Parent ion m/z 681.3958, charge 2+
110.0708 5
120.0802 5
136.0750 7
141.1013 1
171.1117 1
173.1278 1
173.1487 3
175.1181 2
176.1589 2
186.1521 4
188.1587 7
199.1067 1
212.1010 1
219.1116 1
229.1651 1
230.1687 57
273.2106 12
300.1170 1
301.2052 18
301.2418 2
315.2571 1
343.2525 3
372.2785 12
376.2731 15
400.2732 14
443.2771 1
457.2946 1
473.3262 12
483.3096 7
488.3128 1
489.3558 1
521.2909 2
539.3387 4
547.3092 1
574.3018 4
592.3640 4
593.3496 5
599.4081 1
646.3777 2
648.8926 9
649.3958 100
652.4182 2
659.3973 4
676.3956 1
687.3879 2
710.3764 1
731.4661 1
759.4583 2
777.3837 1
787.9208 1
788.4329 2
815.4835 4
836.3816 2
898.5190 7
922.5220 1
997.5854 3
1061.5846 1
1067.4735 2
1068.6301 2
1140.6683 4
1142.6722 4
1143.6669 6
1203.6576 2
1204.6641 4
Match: [TMT6plex]-AVM[Oxidation]YLYK[TMT6plex] (confidence 99%)
Molecular formula: C59[13C]8H106N10[15N]2O15S | Matched intensity: 68% | Backbone bonds with an ion: 6 of 6 | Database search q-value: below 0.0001 | Measured neutral mass: 1360.777 Da | Stretches of unproven order: none
Peak assignments:
- y1, 376.2731
- y2, 539.3387
- y3, 652.4182
- y4, 815.4835
- y6, 1061.5846
- b1, 301.2052
- b2, 400.2732
- b3, 547.3092
- b4, 710.3764
- y5-64, 898.5190
- y6-64, 997.5854
- b3-64, 483.3096
- b5-64, 759.4583
- b6-64, 922.5220
- a1, 273.2106
- a2, 372.2785
- p-64^2+, 649.3958
- Imm-Y, 136.0750
- intact tag, 230.1687

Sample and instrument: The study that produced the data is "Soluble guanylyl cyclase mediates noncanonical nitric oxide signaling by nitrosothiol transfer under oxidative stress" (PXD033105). The study covers Mus musculus and Rattus norvegicus. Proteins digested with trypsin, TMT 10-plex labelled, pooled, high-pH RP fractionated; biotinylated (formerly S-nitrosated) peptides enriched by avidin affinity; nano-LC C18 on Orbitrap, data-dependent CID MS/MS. enzyme=trypsin. Instrument: Q Exactive HF.